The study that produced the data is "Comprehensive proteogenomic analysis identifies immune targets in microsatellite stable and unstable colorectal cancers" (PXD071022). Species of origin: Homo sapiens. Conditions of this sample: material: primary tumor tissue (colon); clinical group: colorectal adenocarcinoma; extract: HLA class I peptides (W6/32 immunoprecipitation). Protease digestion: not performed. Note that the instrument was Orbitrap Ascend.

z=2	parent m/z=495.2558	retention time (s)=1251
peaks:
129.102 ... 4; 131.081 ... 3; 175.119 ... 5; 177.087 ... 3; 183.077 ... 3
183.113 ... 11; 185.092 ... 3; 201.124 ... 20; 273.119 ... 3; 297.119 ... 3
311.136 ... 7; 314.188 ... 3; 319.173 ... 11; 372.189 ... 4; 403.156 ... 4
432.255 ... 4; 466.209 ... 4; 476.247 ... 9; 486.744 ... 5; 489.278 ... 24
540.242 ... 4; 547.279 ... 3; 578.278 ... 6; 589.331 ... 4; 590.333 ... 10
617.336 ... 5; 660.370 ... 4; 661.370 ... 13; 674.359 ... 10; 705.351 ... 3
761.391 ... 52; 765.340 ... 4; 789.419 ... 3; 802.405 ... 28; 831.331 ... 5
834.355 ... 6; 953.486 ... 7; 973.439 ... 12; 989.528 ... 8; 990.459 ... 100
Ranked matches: {"EVSGQGLGSR": "99%"}
Modified residues: none; Mass error: +3.3 ppm; Matched intensity: 35%; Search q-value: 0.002; Protein's organism: Homo sapiens
Assigned peaks: y1 = 175.119, a2 = 201.124, internal-SGQ = 273.119, y3 = 319.173, y8-H2O²⁺ = 372.189, y4 = 432.255, prec-NH3²⁺ = 486.744, y5 = 489.278, b6-H2O = 540.242, y6 = 617.336, y7 = 674.359, y8 = 761.391